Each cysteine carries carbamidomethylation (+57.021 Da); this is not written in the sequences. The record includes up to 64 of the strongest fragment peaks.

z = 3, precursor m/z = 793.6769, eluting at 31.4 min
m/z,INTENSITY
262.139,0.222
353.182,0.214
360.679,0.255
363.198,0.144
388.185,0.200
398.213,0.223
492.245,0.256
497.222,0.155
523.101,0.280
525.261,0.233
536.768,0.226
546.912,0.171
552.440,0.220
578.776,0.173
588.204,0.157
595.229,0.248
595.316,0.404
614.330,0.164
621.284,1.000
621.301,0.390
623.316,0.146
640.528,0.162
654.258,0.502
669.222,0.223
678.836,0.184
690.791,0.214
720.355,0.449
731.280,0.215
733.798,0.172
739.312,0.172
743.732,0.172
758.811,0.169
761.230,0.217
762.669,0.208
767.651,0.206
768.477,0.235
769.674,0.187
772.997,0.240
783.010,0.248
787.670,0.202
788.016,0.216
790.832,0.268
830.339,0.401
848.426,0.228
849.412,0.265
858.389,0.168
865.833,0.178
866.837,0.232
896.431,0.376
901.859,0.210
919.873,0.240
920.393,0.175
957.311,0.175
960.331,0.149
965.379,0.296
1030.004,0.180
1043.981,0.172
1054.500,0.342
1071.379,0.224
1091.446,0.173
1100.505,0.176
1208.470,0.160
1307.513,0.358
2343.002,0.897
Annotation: 363.20 -> y3 | 492.25 -> y4 | 621.28 -> y5 | 720.36 -> y6 | 360.68 -> y6^2+ | 848.43 -> y7 | 1091.45 -> y8 | 1307.51 -> y10 | 654.26 -> y10^2+ | 595.23 -> y9-NH3^2+ | 525.26 -> b5-NH3 | 595.32 -> b6-H2O | 896.43 -> b8-H2O | 1054.50 -> b10-H2O | 787.67 -> prec-H2O^3+ | 788.02 -> prec-NH3^3+
Putative peptide: QITAQAWDGTTDY(ph)QVEETSR, good
PTMs: phosphorylation on Y13
Monoisotopic mass: 2378.0064 Da
Share of listed intensity explained: 33%
Bond coverage: 7 of 19
From protein: 17S U2 SnRNP complex component HTATSF1 (HTATSF1, O43719)
Protein positions: 341-360
Taxon: Homo sapiens
Measured neutral mass: 2378.009 Da
Order not fixed by the main ion series: Q1-T10, T11-D12, T18-R20

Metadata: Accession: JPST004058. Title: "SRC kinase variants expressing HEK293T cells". This one is from Homo sapiens. Sample details: strain: HEK293T; material: cell lysate; extract: TiO2 phosphopeptide enrichment. The proteins had been digested by trypsin.